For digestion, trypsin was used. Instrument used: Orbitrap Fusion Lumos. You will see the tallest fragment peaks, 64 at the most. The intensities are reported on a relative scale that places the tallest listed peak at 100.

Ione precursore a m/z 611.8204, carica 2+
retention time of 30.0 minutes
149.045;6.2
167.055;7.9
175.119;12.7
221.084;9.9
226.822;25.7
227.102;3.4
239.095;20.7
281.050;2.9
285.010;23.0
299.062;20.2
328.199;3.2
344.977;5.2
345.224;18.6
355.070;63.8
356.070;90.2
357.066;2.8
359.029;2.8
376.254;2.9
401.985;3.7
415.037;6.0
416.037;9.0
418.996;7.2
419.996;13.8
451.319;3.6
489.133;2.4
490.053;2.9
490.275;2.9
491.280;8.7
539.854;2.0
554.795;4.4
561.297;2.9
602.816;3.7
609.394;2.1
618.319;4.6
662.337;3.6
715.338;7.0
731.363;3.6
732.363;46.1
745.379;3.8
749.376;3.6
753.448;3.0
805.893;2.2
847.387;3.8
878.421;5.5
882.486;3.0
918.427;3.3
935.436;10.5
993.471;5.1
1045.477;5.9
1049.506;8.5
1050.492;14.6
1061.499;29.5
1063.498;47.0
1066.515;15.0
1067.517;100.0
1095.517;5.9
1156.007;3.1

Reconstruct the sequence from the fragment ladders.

The precursor ion (m/z 611.8204, charge 2+) has a neutral mass of 1221.626 Da.

Reading from the C-terminal end, the y series starts at water plus a proton (19.018):
y1 175.119: +156.101 = R
y3 345.224: +170.105 = a mass that would fit A + V, or G + L/I
y5 561.297: +216.073 = a mass that would fit D + T, or E + S
y6 618.319: +57.022 = G
y7 732.363: +114.044 = N
y8 847.387: +115.024 = D
Going from the last y ion to the whole peptide (MH+): 375.25 = A with the terminal +304.21

We read the b series from the N-terminus, starting from a proton (1.007):
b1 376.254: +375.247 = A with the terminal +304.21
b2 491.280: +115.026 = D
b4 662.337: +171.057 = a mass that would fit G + N
b5 749.376: +87.039 = S
b6 878.421: +129.045 = E
b7 935.436: +57.015 = G
MH+ less water exceeds the last b ion by 269.19, corresponding to a mass that would fit L/I + R

b 935.436 plus y 175.119 differs from the neutral mass plus two protons by 113.09 = L/I

Peptide: [TMTpro]-ADNGSEGLR | calculated mass: 1221.627 Da. The masses do not tell L from I, so that choice is not read from the ladders.

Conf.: 99%
Assigned peaks: 732.36: y7, 345.22: y3, 175.12: y1, 935.44: b7, 491.28: b2, 715.34: y7-17, 878.42: b6, 618.32: y6, 847.39: y8, 602.82: precursor-18^2, 749.38: b5, 662.34: b4, 731.36: b5-18, 918.43: b7-17, 328.20: y3-17, 561.30: y5, 376.25: b1